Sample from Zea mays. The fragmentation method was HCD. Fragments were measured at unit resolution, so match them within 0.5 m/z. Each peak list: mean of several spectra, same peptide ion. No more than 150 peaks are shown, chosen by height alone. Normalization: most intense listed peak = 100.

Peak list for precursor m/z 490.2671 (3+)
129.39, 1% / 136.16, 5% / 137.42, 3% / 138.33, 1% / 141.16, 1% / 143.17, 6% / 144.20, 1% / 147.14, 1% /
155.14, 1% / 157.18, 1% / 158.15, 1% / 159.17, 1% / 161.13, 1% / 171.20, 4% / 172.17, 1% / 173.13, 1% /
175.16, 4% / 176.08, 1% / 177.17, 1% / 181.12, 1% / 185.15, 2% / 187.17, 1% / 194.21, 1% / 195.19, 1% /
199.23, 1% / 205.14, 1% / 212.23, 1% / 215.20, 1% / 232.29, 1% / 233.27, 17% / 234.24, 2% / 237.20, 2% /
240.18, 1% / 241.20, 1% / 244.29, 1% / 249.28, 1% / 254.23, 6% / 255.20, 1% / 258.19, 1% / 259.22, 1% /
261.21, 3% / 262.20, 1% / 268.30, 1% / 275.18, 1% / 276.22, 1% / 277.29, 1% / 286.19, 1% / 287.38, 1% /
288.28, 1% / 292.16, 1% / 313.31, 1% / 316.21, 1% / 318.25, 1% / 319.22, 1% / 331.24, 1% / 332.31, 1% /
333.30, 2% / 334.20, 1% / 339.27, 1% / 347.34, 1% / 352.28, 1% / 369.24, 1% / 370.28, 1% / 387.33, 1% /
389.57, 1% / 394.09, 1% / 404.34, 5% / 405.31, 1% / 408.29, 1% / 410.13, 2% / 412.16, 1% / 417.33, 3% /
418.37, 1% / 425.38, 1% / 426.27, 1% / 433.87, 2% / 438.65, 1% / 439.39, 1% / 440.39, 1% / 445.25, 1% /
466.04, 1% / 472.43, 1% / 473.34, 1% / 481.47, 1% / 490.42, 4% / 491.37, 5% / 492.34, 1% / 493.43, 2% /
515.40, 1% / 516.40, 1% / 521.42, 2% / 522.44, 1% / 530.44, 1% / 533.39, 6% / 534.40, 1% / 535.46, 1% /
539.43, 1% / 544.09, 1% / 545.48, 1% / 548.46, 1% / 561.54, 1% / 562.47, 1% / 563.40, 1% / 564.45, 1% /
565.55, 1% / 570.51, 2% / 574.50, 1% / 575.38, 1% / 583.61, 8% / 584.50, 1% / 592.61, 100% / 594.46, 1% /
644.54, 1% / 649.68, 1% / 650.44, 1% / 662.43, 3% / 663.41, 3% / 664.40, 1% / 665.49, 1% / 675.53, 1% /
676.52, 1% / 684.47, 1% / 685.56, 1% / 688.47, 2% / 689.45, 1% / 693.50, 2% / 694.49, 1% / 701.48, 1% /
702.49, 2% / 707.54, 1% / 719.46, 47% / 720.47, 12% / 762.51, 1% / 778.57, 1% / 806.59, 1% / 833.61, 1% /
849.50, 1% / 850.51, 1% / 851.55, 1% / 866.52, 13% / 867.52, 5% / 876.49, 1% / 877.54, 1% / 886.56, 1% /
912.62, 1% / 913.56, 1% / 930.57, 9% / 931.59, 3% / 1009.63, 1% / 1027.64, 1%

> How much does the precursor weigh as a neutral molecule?
Mass (neutral) 1467.779 Da, computed as (m/z − 1.00728) × 3.

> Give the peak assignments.
175.16: y1, 404.34: y4, 417.33: y9++, 930.57: y10, 592.61: y12++, 171.20: b2, 533.39: b11++, 583.61: y12-H2O++, 521.42: b5-H2O, 143.17: a2, 405.31: y4 13C, 522.44: b5-H2O 13C, 931.59: y10 13C

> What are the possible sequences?
VADPRPGLATSATGR
ID confidence: very strong
Could also be: n/a

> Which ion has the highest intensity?
That's y12++ at m/z 592.61, in other words the last 12 residues (PRPGLATSATGR), charge 2+.